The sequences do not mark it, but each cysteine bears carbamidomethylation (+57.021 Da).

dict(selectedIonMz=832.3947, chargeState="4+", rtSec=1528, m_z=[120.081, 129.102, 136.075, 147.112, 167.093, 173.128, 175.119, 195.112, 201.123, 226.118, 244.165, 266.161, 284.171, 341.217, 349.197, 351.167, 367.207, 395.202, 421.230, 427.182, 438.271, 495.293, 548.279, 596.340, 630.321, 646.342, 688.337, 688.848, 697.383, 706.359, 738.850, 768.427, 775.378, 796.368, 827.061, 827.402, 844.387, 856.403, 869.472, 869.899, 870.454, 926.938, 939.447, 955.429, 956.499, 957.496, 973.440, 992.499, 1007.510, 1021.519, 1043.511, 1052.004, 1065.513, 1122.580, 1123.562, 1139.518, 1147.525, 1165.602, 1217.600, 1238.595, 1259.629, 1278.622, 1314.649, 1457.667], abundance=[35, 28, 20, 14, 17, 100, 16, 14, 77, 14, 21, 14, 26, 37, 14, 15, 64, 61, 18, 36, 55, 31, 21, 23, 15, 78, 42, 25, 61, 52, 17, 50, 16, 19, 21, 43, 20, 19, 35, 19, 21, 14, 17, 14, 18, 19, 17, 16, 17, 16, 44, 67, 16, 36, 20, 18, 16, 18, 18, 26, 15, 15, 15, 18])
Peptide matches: {"TVFSNGYSSPSM(+15.99)RPDVSSPPSSSSTATTGPPPK": "fairly high"}
Formula: C141H220N38O53S
Explained intensity: 40%
Bonds covered: 14 of 32
Protein's organism: Homo sapiens
Neutral mass: 3325.550 Da
Fragment assignments:
120.081,Imm-F
129.102,y(1)-H2O
136.075,Imm-Y
147.112,y(1)
173.128,a(2)
201.123,b(2)
244.165,y(2)
341.217,y(3)
349.197,y(7)++
438.271,y(4)
495.293,y(5)
596.340,y(6)
697.383,y(7)
706.359,y(15)++
768.427,y(8)
869.472,y(9)
956.499,y(10)
957.496,y(10) isotope
1217.600,y(13)
1314.649,y(14)

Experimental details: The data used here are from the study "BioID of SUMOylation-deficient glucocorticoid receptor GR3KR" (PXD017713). Source organism: Homo sapiens. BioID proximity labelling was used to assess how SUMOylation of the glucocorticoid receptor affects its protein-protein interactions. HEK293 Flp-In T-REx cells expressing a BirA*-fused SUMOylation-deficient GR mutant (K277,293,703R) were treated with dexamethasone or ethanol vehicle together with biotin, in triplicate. The sample: strain: Flp-In 293 T-REx; material: cells; genotype: BirA*-GR3KR SUMOylation-deficient glucocorticoid receptor (K277,293,703R), tetracycline-inducible; treatment: vehicle (ethanol); time: 6 h; extract: Strep-Tactin biotin pull-down. Proteins were digested with trypsin. Fragmentation: HCD; instrument: LTQ Orbitrap Elite.